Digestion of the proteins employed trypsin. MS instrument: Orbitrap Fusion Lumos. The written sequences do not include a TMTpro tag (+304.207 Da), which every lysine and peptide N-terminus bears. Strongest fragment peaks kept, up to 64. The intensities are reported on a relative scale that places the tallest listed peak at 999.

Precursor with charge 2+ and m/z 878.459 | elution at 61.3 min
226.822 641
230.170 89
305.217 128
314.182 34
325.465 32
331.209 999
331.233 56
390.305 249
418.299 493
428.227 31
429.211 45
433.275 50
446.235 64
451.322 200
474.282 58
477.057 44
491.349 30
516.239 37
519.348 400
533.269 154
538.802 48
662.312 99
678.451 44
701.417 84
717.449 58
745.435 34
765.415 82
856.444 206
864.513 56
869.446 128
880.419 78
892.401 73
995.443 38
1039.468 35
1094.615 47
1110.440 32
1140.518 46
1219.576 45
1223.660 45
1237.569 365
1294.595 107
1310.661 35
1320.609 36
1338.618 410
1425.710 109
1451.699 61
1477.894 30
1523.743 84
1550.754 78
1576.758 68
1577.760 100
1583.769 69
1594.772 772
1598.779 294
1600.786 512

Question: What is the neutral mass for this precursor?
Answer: (m/z − 1.00728) × 2 = 1754.903 Da.

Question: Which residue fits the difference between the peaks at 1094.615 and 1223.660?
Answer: The interval measures 129.045 and matches glutamate (E), residue mass 129.043.

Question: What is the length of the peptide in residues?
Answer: Residue count: 13.

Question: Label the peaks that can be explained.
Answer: 331.209: y3; 418.299: b1; 1338.618: y12; 519.348: b2; 1237.569: y11; 390.305: a1; 533.269: y5; 305.217: cleaved tag; 869.446: p-18^2; 1425.710: b10; 662.312: y6; 892.401: y8; 446.235: y4; 717.449: b4; 864.513: b5; 1094.615: b7; 1140.518: y10; 1223.660: b8; 429.211: y4-17; 516.239: y5-17; 1320.609: y12-18; 1039.468: y9; 314.182: y3-17; 428.227: y4-18; 491.349: a2

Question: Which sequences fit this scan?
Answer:
1) ITPTFTEESDGVR [very strong, 99%]

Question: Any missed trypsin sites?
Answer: It has none.

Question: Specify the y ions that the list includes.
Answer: y3, y4, y5, y6, y8, y9, y10, y11 and y12.